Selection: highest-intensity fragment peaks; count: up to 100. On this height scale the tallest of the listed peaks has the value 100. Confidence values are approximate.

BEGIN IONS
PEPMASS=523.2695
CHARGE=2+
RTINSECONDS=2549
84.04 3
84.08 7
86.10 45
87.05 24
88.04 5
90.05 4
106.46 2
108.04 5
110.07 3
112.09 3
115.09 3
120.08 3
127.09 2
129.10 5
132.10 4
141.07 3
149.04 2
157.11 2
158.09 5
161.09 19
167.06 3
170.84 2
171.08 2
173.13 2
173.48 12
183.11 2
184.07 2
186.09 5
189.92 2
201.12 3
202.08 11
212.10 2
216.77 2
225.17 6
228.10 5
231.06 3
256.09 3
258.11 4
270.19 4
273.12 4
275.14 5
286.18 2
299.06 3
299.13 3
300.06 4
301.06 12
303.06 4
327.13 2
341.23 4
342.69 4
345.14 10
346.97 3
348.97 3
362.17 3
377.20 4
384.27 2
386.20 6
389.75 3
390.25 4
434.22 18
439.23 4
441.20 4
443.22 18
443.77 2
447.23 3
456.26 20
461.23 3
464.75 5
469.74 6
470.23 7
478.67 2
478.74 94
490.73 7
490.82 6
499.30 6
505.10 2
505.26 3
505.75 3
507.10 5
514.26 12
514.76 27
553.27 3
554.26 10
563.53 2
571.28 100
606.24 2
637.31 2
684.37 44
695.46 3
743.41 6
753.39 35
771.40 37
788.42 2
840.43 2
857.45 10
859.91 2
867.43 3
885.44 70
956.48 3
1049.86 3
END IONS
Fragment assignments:
90.05,y1
161.09,y2
275.14,y3
362.17,y4
270.19,b2
341.23,b3
456.26,b4
571.28,b5
684.37,b6
342.69,b6²⁺
771.40,b7
386.20,b7²⁺
885.44,b8
443.22,b8²⁺
956.48,b9
478.74,b9²⁺
258.11,y3-NH3
345.14,y4-NH3
439.23,b4-NH3
553.27,b5-H2O
554.26,b5-NH3
753.39,b7-H2O
377.20,b7-H2O²⁺
867.43,b8-H2O
434.22,b8-H2O²⁺
469.74,b9-H2O²⁺
470.23,b9-NH3²⁺
743.41,a7
857.45,a8
514.26,parent-H2O²⁺
514.76,parent-NH3²⁺
158.09,internal NA-CO
173.13,internal LS-CO
183.11,internal LS-H2O
184.07,internal SN-H2O
186.09,internal NA
201.12,internal LS
202.08,internal SN
231.06,internal DD
273.12,internal SNA
86.10,immonium L/I
87.05,immonium N
88.04,immonium D
112.09,immonium R-NH3
Candidate: RLADDLSNAA
Conf.: almost certain, 99%
Modified residues: none; Chemical formula: C42H72N14O17; Error: +4.3 ppm; Species: Homo sapiens; Precursor neutral mass: 1044.524 Da

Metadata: Sample organism: Homo sapiens. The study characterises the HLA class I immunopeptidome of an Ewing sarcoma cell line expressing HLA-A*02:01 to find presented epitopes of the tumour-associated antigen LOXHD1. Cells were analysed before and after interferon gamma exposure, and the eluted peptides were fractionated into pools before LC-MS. Recorded for this sample: run type: fraction series; strain: SK-N-MC expressing HLA-A*02:01; material: cells; health: Ewing sarcoma; treatment: interferon gamma; dose: 100 IU/mL; time: 24 h; extract: HLA class I peptides (bb7.2 immunoprecipitation); fraction: 2. The experiment did not involve protease digestion of the sample. Instrument and fragmentation method: Orbitrap Fusion, HCD.